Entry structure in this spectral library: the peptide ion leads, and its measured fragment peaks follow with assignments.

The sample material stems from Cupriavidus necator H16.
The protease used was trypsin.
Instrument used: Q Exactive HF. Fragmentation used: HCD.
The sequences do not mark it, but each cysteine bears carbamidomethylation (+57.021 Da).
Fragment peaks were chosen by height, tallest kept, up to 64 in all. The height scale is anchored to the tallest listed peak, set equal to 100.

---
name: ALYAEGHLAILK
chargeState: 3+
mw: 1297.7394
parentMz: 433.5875
mz_values: [102.055,110.072,120.081,129.102,130.086,136.076,147.113,157.134,173.092,185.129,201.087,207.113,214.087,215.139,235.108,242.186,243.134,246.182,249.160,251.151,260.197,277.155,347.734,376.245,377.217,377.718,378.220,379.207,401.745,431.761,440.766,444.319,476.285,492.293,508.252,546.819,547.322,549.307,555.825,556.326,557.403,557.817,558.235,572.377,579.289,605.376,617.371,618.374,621.336,671.314,692.372,694.461,734.419,742.351,748.387,751.483,754.428,755.433,805.456,855.437,868.514,880.526,951.565,968.522]
intensity_values: [3,8,6,15,14,53,25,100,3,21,3,22,4,6,12,2,4,2,5,2,10,2,3,7,2,4,4,2,2,8,9,5,20,3,6,2,5,2,2,5,5,16,2,4,3,2,3,3,5,3,4,4,3,7,2,11,2,3,3,9,2,12,7,3]
assignment: ["immonium E","immonium H",null,"y(1)-18","y(1)-17","immonium Y","y(1)","a(2)","internal-AE-28","b(2)","internal-AE","internal-YA-28",null,null,"internal-YA","y(2)-18",null,null,"internal-LY-28","internal-HL","y(2)","internal-LY","y(6)^2+","y(7)^2+",null,null,null,"internal-GHLA",null,"y(8)-18^2+","y(8)^2+","y(4)","y(9)^2+",null,null,null,null,"y(10)-17^2+",null,null,"y(5)","y(10)^2+",null,null,null,null,null,null,null,null,null,"y(6)",null,"b(7)",null,"y(7)",null,null,null,"b(8)",null,"y(8)","y(9)",null]
Est. probability: 0.99

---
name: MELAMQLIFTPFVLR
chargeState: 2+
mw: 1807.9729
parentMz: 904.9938
mz_values: [136.076,175.119,185.128,188.074,197.129,203.085,209.507,215.139,233.095,242.150,243.134,260.106,261.090,271.148,288.203,314.171,316.169,331.143,332.127,344.197,351.202,356.164,373.190,374.174,387.271,412.189,417.216,427.201,444.227,445.211,463.167,483.227,485.207,500.254,513.272,548.256,555.260,556.243,557.311,558.299,573.269,576.252,593.276,598.289,614.367,631.393,669.330,686.355,688.414,704.311,715.414,732.440,817.394,861.500,879.509,992.593,1105.677,1215.734,1216.715,1233.736,1347.754,1364.777,1435.812,1548.896]
intensity_values: [3,13,5,2,2,5,3,2,13,5,4,12,62,2,8,11,4,11,4,2,3,3,8,51,3,4,7,4,11,31,5,6,4,8,4,3,3,4,6,3,6,8,3,3,5,40,4,7,4,12,3,38,13,3,100,91,66,2,9,52,2,34,17,4]
assignment: [null,"y(1)","internal-LA",null,null,"internal-AM",null,"internal-EL-28","a(2)","internal-QL","internal-EL","internal-MQ","b(2)",null,"y(2)","internal-ELA","internal-LAM","internal-AMQ",null,"internal-PFV",null,"b(3)-18","internal-MQL","b(3)","y(3)",null,"a(4)","b(4)-18","internal-LAMQ","b(4)",null,null,null,null,null,"a(5)",null,null,null,null,null,"b(5)",null,null,"y(5)-17","y(5)",null,null,null,"b(6)","y(6)-17","y(6)","b(7)","y(7)-18","y(7)","y(8)","y(9)","y(10)-18","y(10)-17","y(10)","y(11)-17","y(11)","y(12)","y(13)"]
Est. probability: 0.99

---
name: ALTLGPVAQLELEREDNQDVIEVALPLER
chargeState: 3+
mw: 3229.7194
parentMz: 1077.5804
mz_values: [241.155,242.150,254.150,268.166,272.160,286.176,325.187,343.198,353.255,381.249,393.250,410.276,428.286,438.271,456.282,497.272,514.299,627.383,634.392,698.419,797.488,819.392,847.903,868.927,882.374,897.936,904.448,926.533,932.530,948.495,981.441,1013.017,1039.617,1069.559,1080.513,1125.573,1134.081,1138.684,1141.237,1164.046,1190.625,1209.551,1221.566,1246.145,1253.716,1254.649,1271.098,1280.657,1281.660,1290.170,1337.672,1339.702,1366.678,1379.726,1388.232,1408.233,1416.742,1473.285,1495.814,1523.811,1549.796,1637.770,1694.800,1837.866]
intensity_values: [3,7,5,34,6,37,13,12,7,16,3,4,6,14,8,3,26,13,4,21,20,5,5,4,4,4,3,26,4,5,4,6,29,8,4,4,12,14,4,4,15,3,5,8,8,18,5,3,4,29,5,7,4,6,81,9,100,16,9,14,4,4,4,3]
assignment: [null,"internal-QL","internal-GPV","b(3)-18","internal-TLG","b(3)","internal-GPVA",null,null,"b(4)-18",null,null,"a(5)","b(5)-18","b(5)","y(4)-17","y(4)","y(5)","b(7)-18","y(6)","y(7)",null,null,null,null,null,null,"y(8)",null,"y(16)^2+",null,"y(17)^2+","y(9)","y(18)^2+",null,"y(19)-17^2+","y(19)^2+","y(10)",null,null,"y(20)^2+",null,null,"y(21)-17^2+","y(11)","y(21)^2+",null,null,"y(22)-17^2+","y(22)^2+",null,"y(23)^2+",null,"y(24)-17^2+","y(24)^2+","y(25)-17^2+","y(25)^2+","y(26)^2+","y(13)","y(27)^2+",null,null,null,null]
Est. probability: 0.99

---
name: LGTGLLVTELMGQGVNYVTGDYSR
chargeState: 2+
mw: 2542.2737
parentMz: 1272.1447
mz_values: [175.119,262.151,272.159,283.140,284.197,301.187,329.182,333.188,383.266,396.224,396.261,397.245,414.271,424.255,425.214,442.266,496.315,510.329,523.324,527.355,537.340,541.335,555.350,597.263,609.398,626.424,636.408,654.419,698.310,737.455,767.430,797.379,866.499,884.510,960.442,979.585,997.602,1015.964,1074.484,1110.624,1173.552,1205.613,1230.575,1313.718,1319.576,1341.608,1358.634,1398.634,1415.656,1474.661,1475.662,1529.672,1546.695,1659.781,1671.785,1728.804,1771.797,1788.824,1843.837,1872.858,1889.872,1988.942,2029.917,2102.026]
intensity_values: [8,7,5,5,8,5,10,10,4,5,6,7,15,14,27,21,6,9,11,13,19,12,14,20,6,8,17,10,43,7,5,18,15,13,15,9,9,4,32,6,9,4,54,4,5,6,17,6,100,4,7,4,60,36,6,10,4,27,11,6,80,34,8,16]
assignment: ["y(1)","y(2)","b(3)",null,"internal-GLL","a(4)","b(4)",null,"internal-GLLV",null,null,null,"a(5)","b(5)-18","y(3)","b(5)",null,null,null,"a(6)","b(6)-18",null,"b(6)","y(5)",null,"a(7)","b(7)-18","b(7)","y(6)","b(8)-18",null,"y(7)","b(9)-18","b(9)","y(8)","b(10)-18","b(10)",null,"y(9)","b(11)-18","y(10)",null,"y(11)","b(13)",null,"y(12)-17","y(12)","y(13)-17","y(13)",null,null,"y(14)-17","y(14)","y(15)",null,null,"y(16)-17","y(16)",null,"y(17)-17","y(17)","y(18)",null,"y(19)"]
Est. probability: 0.99

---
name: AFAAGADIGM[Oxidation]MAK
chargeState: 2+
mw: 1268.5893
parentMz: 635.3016
mz_values: [101.071,102.055,104.053,110.072,115.087,120.081,129.066,129.102,130.086,136.076,143.082,143.118,147.113,157.134,173.129,175.119,185.129,185.165,186.124,191.118,200.104,201.124,214.119,218.150,219.113,235.075,243.146,244.093,245.129,271.140,290.150,315.129,316.165,318.146,333.193,349.190,361.188,373.188,386.166,390.213,489.250,522.779,553.248,602.334,607.336,609.301,666.333,706.842,717.362,738.352,759.891,781.359,788.399,791.895,817.431,845.420,852.396,909.418,916.458,927.466,941.541,980.455,987.495,1051.493]
intensity_values: [6,6,6,14,10,47,4,7,6,14,11,4,9,14,6,7,5,4,5,94,8,5,7,6,100,4,4,4,8,6,68,5,5,4,4,5,4,5,4,4,9,4,23,8,9,3,17,3,8,4,5,21,6,5,3,27,10,50,17,4,4,30,17,20]
assignment: ["internal-AG-28",null,"immonium M",null,"internal-AA-28","immonium F","internal-AG","y(1)-18","y(1)-17",null,"internal-AA",null,"y(1)",null,null,null,null,null,null,"a(2)","internal-AAG","y(2)-17",null,"y(2)","b(2)",null,null,"internal-GAD",null,"internal-AAGA","b(3)","internal-AGAD",null,"internal-IGM[Oxidation]","a(4)","y(3)","b(4)",null,null,null,"b(6)",null,"y(5)","y(6)-64",null,null,"y(6)",null,"b(8)",null,null,"y(7)","y(8)-64",null,null,"y(9)-64","y(8)","y(9)","y(10)-64",null,null,"y(10)","y(11)-64","y(11)"]
Est. probability: 0.95

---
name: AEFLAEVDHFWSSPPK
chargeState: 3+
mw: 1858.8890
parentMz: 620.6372
mz_values: [155.081,157.134,169.134,173.092,175.119,185.092,185.129,201.087,213.087,226.119,226.155,233.165,243.134,244.166,261.160,269.124,314.170,318.145,323.208,332.197,341.218,348.155,372.173,428.251,461.239,493.249,496.251,515.283,550.763,598.342,600.296,635.283,643.321,655.812,658.317,664.817,667.369,671.419,699.310,700.336,722.312,729.352,740.440,756.877,758.342,760.942,770.451,786.448,793.349,812.394,830.412,842.440,848.430,853.524,857.401,857.491,970.569,985.489,1041.444,1059.455,1100.515,1199.582,1328.625,1399.662]
intensity_values: [27,8,6,100,9,7,9,99,12,19,7,41,10,28,23,11,6,6,6,8,77,25,7,12,6,8,11,10,6,11,15,10,8,8,9,20,7,10,6,65,13,11,9,30,17,7,9,13,12,6,33,7,16,8,7,16,12,13,8,8,19,10,7,10]
assignment: [null,"internal-LA-28",null,"a(2)",null,"internal-SP","internal-LA","b(2)",null,null,"y(2)-18","internal-FL-28",null,"y(2)","internal-FL",null,"internal-LAE",null,"y(3)-18","internal-FLA","y(3)","b(3)",null,"y(4)","b(4)","y(8)^2+",null,"y(5)","y(9)^2+",null,"y(10)^2+",null,null,"y(11)-18^2+",null,"y(11)^2+",null,null,null,"y(12)^2+",null,null,null,"y(13)^2+",null,null,null,null,null,null,"y(14)^2+",null,"y(7)",null,"b(15)^2+",null,null,"y(8)",null,null,"y(9)","y(10)","y(11)","y(12)"]
Est. probability: 0.99